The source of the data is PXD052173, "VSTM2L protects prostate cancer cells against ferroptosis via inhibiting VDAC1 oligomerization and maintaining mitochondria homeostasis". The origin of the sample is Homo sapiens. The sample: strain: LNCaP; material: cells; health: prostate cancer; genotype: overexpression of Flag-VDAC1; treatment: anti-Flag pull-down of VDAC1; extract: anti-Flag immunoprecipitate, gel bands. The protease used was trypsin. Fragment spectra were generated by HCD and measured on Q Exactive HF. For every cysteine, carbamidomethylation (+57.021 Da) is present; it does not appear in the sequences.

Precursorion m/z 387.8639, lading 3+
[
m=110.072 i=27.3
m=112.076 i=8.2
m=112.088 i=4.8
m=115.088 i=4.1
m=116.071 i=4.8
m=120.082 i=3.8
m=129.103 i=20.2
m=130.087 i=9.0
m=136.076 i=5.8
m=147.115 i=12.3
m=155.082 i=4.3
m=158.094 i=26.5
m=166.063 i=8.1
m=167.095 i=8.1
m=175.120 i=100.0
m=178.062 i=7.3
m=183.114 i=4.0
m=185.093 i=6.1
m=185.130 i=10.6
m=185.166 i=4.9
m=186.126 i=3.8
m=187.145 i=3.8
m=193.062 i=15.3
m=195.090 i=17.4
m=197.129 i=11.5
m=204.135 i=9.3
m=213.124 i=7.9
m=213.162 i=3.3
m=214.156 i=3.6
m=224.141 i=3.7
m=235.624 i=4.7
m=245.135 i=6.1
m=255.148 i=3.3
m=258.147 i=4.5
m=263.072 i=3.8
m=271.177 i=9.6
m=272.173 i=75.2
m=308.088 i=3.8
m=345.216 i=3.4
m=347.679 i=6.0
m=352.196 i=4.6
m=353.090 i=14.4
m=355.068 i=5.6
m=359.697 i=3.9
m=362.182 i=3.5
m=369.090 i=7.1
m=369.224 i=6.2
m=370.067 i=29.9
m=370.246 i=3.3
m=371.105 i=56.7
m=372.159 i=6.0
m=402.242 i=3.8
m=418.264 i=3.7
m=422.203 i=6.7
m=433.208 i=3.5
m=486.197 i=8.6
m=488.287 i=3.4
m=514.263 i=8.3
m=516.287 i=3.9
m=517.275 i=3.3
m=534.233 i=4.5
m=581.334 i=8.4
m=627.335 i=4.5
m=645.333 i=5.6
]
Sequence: [Formyl]-HLTHENVQR
Posterior probability: 0.65
Lower-ranked matches: HLT[Formyl]HENVQR (confidence 0.10)
The fragments leave the site open.
Annotated peaks (top candidate): {"175.12": "y1", "110.07": "imm. H", "158.09": "y1-17", "166.06": "b1", "372.16": "b6-17^2", "645.33": "y5", "112.09": "imm. R-17", "352.20": "a3", "516.29": "y4", "402.24": "y3", "362.18": "b3-18"}